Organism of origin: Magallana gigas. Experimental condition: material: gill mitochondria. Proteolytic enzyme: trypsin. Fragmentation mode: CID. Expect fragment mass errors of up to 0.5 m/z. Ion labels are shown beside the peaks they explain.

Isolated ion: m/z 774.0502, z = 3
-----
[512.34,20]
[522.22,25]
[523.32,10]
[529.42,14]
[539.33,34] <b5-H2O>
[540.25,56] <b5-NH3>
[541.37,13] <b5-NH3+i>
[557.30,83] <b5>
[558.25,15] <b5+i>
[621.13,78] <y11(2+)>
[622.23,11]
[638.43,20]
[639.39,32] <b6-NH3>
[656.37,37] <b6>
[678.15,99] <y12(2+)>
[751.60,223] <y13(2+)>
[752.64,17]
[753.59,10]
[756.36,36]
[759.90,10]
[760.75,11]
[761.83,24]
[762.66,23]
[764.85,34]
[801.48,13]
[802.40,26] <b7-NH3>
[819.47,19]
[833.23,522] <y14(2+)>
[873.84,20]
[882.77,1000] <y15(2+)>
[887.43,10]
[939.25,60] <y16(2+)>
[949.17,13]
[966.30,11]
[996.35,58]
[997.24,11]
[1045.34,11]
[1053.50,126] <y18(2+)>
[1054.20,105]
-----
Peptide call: TLDNIVYFNPEGAHSTSWLR [probable]
Modified residues: none
Formula: C105H154N28O32
Monoisotopic mass: 2319.1284 Da
Cleavages seen: 7 of 19
Measured neutral mass: 2319.129 Da
Residues the ladder does not order: T1-L2, D3-N4, P10-R20